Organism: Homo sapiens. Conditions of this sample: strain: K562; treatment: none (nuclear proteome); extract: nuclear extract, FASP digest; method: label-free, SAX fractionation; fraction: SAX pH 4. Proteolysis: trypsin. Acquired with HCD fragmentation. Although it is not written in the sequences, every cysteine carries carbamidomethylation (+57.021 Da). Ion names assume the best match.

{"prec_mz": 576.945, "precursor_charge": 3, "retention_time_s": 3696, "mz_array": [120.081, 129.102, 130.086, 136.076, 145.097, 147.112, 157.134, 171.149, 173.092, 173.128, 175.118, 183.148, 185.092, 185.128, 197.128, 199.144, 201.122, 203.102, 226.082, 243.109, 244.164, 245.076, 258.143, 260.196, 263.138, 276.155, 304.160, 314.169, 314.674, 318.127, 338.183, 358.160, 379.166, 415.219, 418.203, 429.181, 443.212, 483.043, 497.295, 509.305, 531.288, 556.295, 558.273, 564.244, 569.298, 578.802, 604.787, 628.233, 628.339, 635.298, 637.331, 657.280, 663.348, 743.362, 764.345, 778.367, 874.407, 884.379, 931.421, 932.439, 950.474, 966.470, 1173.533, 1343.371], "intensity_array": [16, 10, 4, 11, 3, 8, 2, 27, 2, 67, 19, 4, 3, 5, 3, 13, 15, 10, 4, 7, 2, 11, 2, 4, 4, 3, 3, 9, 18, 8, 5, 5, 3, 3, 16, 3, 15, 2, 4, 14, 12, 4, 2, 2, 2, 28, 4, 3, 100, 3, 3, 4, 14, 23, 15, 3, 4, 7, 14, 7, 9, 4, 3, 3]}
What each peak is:
- 175.118: y1+
- 304.160: y2+
- 418.203: y3+
- 531.288: y4+
- 628.339: y5+
- 314.674: y5++
- 743.362: y6+
- 874.407: y7+
- 931.421: y8+
- 1173.533: y10+
- 199.144: b2+
- 314.169: b3+
- 443.212: b4+
- 556.295: b5+
- 635.298: y11-NH3++
- 171.149: a2+
- 415.219: a4+
- 243.109: internal NQ
- 245.076: internal DE
- 358.160: internal DEI
Likeliest peptide: VVDEINQGMDPINER
Estimated confidence: 99%
Modified residues: none
Monoisotopic mass: 1727.8148 Da
Backbone bonds with an ion: 12 of 14
Source protein: Structural maintenance of chromosomes protein 5 (SMC5, Q8IY18)
Organism: Homo sapiens
Precursor neutral mass: 1727.813 Da